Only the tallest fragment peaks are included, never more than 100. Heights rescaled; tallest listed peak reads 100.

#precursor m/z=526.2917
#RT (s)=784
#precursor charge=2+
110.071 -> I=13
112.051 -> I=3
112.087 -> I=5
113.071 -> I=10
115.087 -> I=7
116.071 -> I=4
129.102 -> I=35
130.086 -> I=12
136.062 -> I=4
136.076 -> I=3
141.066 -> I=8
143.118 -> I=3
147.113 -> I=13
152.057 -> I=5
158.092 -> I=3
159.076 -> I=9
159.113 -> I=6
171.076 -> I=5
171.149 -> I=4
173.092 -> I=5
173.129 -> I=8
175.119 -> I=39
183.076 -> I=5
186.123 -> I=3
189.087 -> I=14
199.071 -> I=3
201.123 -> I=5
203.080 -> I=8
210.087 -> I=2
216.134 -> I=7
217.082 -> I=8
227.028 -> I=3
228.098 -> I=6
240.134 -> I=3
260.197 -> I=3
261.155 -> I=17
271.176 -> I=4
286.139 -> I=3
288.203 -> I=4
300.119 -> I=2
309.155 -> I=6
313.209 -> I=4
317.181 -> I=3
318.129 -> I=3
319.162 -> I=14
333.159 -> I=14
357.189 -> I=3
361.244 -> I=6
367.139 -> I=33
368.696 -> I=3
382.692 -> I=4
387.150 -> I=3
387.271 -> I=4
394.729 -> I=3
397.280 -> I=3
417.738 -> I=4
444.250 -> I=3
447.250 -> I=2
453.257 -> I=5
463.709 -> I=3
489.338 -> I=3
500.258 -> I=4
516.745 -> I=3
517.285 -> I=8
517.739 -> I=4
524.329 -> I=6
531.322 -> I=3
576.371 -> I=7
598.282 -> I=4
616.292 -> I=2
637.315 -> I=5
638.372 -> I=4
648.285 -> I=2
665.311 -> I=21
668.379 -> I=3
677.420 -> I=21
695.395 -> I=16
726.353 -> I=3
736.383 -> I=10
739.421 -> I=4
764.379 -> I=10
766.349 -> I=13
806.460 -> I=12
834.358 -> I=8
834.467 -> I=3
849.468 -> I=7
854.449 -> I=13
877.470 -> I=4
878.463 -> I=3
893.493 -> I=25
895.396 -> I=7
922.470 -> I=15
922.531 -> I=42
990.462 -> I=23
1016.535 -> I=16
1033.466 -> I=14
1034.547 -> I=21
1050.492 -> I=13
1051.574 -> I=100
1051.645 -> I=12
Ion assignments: {"parent+": 1051.57, "y8+": 922.53, "y1+": 175.12, "b6+": 665.31, "y6+": 695.40, "b6++": 333.16, "H immonium": 110.07, "a7+": 736.38, "b7+": 764.38, "parent-H2O++": 517.29, "a8+": 849.47, "y4+": 524.33, "b2-H2O+": 183.08, "R-NH3 immonium": 112.09, "a2+": 173.09, "a6+": 637.32, "y8-NH3++": 453.26, "y2+": 288.20, "y2-NH3+": 271.18, "b7++": 382.69, "y7-NH3++": 417.74, "y3+": 387.27, "y5+": 638.37, "b8+": 877.47, "y1-NH3+": 158.09, "y7-NH3+": 834.47, "b3+": 357.19, "b6-NH3+": 648.29}
What it could be:
#1 EARGNHVIR: 0.99
Formula: C43H74N18O13
Monoisotopic mass: 1050.5683 Da
Mass error: +0.5 ppm
Explained intensity: 38%
Bond coverage: 7 of 8
Protein's organism: Homo sapiens

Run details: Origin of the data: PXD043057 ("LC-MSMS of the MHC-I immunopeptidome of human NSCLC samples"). Sample organism: Homo sapiens. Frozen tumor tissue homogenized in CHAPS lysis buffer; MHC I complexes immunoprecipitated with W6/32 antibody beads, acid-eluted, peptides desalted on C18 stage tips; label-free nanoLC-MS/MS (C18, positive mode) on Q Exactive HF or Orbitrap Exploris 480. The sample: material: lung tumor tissue; clinical group: non-small cell lung carcinoma; extract: MHC class I immunoprecipitation (W6/32), eluted peptides. Protease: none.